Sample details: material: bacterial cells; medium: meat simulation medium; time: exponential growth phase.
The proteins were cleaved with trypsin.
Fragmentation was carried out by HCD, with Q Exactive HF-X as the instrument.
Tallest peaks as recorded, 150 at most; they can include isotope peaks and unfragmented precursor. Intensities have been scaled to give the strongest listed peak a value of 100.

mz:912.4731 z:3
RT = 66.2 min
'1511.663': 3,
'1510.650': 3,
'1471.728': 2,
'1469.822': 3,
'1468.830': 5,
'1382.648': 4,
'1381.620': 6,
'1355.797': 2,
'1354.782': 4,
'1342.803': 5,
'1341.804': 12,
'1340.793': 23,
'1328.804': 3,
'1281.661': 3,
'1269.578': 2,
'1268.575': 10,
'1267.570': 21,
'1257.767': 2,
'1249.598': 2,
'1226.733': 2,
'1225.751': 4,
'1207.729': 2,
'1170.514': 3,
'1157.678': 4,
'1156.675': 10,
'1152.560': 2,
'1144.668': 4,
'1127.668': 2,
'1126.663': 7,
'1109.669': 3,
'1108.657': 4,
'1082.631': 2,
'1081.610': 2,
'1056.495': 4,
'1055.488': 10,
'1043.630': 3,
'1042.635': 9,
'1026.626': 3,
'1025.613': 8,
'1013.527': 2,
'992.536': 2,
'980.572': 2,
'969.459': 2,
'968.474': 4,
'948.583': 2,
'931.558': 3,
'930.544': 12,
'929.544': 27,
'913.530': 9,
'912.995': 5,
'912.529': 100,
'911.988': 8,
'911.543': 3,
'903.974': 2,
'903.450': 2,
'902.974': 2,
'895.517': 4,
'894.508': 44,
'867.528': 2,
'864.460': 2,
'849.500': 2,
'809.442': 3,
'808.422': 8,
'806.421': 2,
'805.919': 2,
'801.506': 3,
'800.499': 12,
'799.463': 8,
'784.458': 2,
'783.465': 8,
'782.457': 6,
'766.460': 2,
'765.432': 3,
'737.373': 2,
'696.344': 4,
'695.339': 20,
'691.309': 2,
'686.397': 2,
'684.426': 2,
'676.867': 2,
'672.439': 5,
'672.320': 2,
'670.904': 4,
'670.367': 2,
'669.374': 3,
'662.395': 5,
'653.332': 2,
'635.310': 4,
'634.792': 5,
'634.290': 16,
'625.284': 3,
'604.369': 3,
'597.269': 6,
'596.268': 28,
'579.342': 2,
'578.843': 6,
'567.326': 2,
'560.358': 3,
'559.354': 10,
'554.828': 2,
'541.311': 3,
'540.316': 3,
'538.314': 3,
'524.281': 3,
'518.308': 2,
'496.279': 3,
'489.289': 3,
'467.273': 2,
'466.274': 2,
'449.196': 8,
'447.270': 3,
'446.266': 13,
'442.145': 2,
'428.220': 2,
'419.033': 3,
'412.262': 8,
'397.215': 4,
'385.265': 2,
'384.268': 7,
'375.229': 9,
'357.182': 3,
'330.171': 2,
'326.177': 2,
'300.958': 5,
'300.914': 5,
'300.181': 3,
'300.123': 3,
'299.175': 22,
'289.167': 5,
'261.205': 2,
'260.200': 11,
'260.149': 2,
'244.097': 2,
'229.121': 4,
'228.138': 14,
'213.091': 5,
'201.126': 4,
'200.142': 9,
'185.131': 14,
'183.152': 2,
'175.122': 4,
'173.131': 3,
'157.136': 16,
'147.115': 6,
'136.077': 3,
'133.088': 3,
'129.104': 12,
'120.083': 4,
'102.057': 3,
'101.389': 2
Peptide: KMPTLLDLLTVENPDSC(cam)IVFC(cam)NR (secure)
Theoretical neutral mass: 2734.3492 Da; Matched intensity: 32%; Source protein: ATP-dependent RNA helicase DbpA (dbpA, A0AAW9K190); Neutral mass: 2734.397 Da
Assigned peaks: 175.122 y1, 289.167 y2, 449.196 y3, 596.268 y4, 695.339 y5, 808.422 y6, 1055.488 y8, 1170.514 y9, 1267.570 y10, 634.290 y10 2+, 1381.620 y11, 691.309 y11 2+, 1510.650 y12, 260.149 b2, 684.426 b6, 1025.613 b9, 1126.663 b10, 1225.751 b11, 1354.782 b12, 1468.830 b13, 625.284 y10-H2O 2+, 894.508 b8-H2O, 1108.657 b10-H2O, 554.828 b10-H2O 2+, 1207.729 b11-H2O, 604.369 b11-H2O 2+, 669.374 b12-NH3 2+, 300.123 int. PDS, 330.171 int. TVE, 102.057 imm(E), 120.083 imm(F), 597.269 y4 M+1, 634.792 y10 2+ M+1, 696.344 y5 M+1, 895.517 b8-H2O M+1, 1056.495 y8 M+1, 1109.669 b10-H2O M+1, 1127.668 b10 M+1, 1268.575 y10 M+1, 1269.578 y10 M+2, 1355.797 b12 M+1, 1469.822 b13 M+1, 1511.663 y12 M+1